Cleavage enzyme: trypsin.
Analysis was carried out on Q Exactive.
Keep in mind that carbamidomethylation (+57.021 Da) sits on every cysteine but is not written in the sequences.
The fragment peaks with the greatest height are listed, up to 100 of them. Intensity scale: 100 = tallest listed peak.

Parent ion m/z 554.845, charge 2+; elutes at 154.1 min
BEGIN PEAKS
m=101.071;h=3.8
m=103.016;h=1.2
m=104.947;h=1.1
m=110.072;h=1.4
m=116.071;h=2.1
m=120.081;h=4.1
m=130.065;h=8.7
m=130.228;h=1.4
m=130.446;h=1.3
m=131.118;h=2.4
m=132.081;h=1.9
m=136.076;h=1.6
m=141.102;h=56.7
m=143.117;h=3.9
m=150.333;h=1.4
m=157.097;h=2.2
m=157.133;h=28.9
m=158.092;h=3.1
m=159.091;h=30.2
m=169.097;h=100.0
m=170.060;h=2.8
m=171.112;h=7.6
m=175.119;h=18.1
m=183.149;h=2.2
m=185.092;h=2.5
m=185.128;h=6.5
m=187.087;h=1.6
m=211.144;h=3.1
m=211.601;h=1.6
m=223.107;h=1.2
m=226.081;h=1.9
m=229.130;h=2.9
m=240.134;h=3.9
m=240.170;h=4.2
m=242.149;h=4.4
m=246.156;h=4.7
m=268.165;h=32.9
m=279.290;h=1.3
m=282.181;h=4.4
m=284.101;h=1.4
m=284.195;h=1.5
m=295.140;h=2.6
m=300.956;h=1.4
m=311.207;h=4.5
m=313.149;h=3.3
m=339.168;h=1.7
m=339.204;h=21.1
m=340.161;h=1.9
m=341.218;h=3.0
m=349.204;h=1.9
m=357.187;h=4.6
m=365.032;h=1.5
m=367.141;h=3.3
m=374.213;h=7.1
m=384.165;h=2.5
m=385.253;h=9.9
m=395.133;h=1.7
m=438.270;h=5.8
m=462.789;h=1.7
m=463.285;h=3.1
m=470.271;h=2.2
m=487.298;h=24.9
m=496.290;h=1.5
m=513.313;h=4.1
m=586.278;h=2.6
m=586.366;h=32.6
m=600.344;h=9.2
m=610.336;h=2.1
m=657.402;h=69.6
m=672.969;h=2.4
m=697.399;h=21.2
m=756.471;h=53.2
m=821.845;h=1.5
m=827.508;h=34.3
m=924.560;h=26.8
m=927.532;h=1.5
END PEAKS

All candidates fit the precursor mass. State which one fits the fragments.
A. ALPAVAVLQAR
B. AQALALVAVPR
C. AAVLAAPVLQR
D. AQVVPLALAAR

ALPAVAVLQAR, labeled A. b and y ions matched in the spectrum: 12 for A, 1 for B, 2 for C and 2 for D.

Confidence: high, 99%
Ion assignments: 101.071 = Imm-Q | 141.102 = int(PA-CO) | 143.117 = int(AV-CO) | 157.133 = a2 | 158.092 = y1-NH3 | 169.097 = int(PA) | 171.112 = int(AV) | 175.119 = y1 | 183.149 = int(LP-CO) | 185.128 = b2 | 211.144 = int(LP) | 229.130 = y2-NH3 | 242.149 = int(LQ) | 246.156 = y2 | 268.165 = int(PAV) | 282.181 = b3 | 284.195 = int(AVL) | 339.204 = int(PAVA) | 341.218 = int(VLQ) | 357.187 = y3-NH3 | 374.213 = y3 | 438.270 = int(PAVAV) | 462.789 = y9++ | 470.271 = y4-NH3 | 487.298 = y4 | 586.366 = y5 | 657.402 = y6 | 756.471 = y7 | 827.508 = y8 | 924.560 = y9